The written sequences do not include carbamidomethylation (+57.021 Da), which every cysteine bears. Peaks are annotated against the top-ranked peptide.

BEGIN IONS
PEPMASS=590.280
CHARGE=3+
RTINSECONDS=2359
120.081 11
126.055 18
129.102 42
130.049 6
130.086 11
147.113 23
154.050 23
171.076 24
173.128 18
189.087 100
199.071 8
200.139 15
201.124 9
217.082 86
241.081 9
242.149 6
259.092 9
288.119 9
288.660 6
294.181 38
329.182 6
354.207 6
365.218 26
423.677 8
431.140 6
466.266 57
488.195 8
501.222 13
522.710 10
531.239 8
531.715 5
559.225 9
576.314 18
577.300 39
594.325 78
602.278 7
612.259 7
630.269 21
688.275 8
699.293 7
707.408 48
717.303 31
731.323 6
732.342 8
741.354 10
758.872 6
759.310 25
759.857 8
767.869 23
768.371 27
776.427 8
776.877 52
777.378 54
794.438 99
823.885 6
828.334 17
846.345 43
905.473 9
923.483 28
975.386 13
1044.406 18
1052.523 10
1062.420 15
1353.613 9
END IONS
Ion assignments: 189.087 a2 | 794.438 y7 | 217.082 b2 | 594.325 y5 | 466.266 y4 | 777.378 y14^2 isotope | 776.877 y14^2 | 707.408 y6 | 846.345 b8 | 129.102 y1-H2O | 577.300 y5-NH3 | 294.181 y2 | 717.303 b7 | 923.483 y8 | 768.371 y14-NH3^2 | 365.218 y3 | 767.869 y14-H2O^2 | 147.113 y1 | 1044.406 b10-H2O | 173.128 internal-SL-CO | 576.314 y5-H2O | 828.334 b8-H2O | 200.139 internal-AK | 1062.420 b10 | 975.386 b9 | 120.081 imm F | 130.086 y1-NH3 | 741.354 y13^2 | 1052.523 y9 | 522.710 b10-H2O^2 | 905.473 y8-H2O | 201.124 internal-SL | 1353.613 y12 | 288.119 b3 | 259.092 internal-EE | 241.081 internal-EE-H2O | 488.195 b9^2 | 199.071 b2-H2O | 776.427 y7-H2O | 423.677 b8^2 | 531.239 b5 | 699.293 b7-H2O | 288.660 y5-H2O^2 | 354.207 y6^2 | 329.182 internal-EAK | 431.140 internal-DGEE | 242.149 internal-LQ | 531.715 b10^2
Best match: SEAKDGEEESLQTAFK
Confidence in the match: very strong, 99%
Competing matches: nothing close
Modified residues: none
Chemical formula: C74H117N19O31
Calculated monoisotopic mass: 1767.8163 Da
Share of listed intensity explained: 86%
Bonds covered: 13 of 15
Observed mass: 1767.818 Da

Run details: Organism: Homo sapiens. Digestion of the proteins employed trypsin. The technique used to fragment the peptides was HCD.